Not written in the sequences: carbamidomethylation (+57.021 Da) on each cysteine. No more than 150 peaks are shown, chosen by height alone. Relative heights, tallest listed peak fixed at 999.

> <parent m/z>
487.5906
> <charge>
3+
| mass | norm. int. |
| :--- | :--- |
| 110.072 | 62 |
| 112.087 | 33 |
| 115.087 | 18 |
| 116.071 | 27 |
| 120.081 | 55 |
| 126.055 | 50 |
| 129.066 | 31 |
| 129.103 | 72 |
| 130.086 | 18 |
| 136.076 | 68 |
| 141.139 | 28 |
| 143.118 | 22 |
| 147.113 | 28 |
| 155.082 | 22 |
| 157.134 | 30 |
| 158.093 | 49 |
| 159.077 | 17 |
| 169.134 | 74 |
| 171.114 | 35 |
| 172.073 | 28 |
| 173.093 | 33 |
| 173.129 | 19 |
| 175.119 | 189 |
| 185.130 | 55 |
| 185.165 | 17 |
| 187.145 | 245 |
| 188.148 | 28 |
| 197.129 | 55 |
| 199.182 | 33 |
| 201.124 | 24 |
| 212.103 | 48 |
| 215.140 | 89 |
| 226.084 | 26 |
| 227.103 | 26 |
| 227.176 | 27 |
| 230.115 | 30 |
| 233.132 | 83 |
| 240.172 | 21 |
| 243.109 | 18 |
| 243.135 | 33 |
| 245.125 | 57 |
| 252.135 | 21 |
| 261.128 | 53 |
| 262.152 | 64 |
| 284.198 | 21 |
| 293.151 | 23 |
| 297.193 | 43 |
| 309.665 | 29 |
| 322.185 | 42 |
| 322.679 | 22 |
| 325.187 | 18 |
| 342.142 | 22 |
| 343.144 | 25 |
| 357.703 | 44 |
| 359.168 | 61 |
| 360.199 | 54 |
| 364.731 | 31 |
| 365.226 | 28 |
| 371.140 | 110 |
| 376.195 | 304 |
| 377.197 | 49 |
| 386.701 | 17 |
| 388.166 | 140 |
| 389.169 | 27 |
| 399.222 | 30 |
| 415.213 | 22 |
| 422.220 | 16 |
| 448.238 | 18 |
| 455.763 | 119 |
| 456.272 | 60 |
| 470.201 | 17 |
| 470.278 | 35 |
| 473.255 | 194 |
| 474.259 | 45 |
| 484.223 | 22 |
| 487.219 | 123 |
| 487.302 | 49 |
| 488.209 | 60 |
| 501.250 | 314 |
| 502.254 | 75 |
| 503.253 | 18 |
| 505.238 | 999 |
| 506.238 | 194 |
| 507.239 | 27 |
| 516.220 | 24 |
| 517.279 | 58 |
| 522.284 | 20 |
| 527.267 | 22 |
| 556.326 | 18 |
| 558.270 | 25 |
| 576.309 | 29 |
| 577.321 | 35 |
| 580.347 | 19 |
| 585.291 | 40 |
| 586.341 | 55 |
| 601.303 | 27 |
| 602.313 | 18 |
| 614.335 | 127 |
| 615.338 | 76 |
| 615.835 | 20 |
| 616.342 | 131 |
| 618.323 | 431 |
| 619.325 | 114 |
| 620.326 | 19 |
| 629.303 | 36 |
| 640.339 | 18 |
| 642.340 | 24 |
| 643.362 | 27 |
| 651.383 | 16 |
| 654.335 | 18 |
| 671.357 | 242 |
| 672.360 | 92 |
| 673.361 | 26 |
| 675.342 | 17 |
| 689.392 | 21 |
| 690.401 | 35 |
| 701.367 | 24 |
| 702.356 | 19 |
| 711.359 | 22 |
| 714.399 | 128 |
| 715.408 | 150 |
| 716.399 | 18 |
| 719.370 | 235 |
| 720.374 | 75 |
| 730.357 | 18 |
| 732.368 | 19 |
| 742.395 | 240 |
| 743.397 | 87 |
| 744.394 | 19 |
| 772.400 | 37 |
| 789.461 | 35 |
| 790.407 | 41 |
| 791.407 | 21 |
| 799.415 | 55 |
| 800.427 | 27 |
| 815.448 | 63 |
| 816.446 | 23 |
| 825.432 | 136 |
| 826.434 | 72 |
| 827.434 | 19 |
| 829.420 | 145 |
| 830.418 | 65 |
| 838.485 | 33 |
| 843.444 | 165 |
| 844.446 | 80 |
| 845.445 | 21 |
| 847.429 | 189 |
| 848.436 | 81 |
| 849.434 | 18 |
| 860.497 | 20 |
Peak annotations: 175.119 [y1+], 262.152 [y2+], 376.195 [y3+], 505.238 [y4+], 618.323 [y5+], 309.665 [y5++], 243.135 [b2+], 158.093 [y1-NH3+], 245.125 [y2-NH3+], 359.168 [y3-NH3+], 422.220 [y7-H2O++], 215.140 [a2+], 112.087 [imm(R-NH3)], 377.197 [y3+ 13C], 506.238 [y4+ 13C], 507.239 [y4+ 13C2], 619.325 [y5+ 13C], 620.326 [y5+ 13C2]
Possible peptides:
1) IENELKDLENSR at M+1, probability 25%
2) VTEQ[+0.9840]GITLTDVQR, probability 25%
The evidence is split between these peptides.

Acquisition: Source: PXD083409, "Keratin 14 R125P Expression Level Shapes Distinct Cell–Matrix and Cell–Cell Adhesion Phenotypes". The sample is from Homo sapiens. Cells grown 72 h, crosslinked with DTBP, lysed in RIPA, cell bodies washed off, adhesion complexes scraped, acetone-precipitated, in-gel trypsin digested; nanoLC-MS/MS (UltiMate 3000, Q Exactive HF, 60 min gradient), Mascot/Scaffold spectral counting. The sample: material: integrin adhesion complexes from keratinocytes; time: 72 h culture; extract: DTBP-crosslinked integrin adhesion complex isolation, in-gel trypsin digestion. Protease: trypsin. Measured on Q Exactive HF.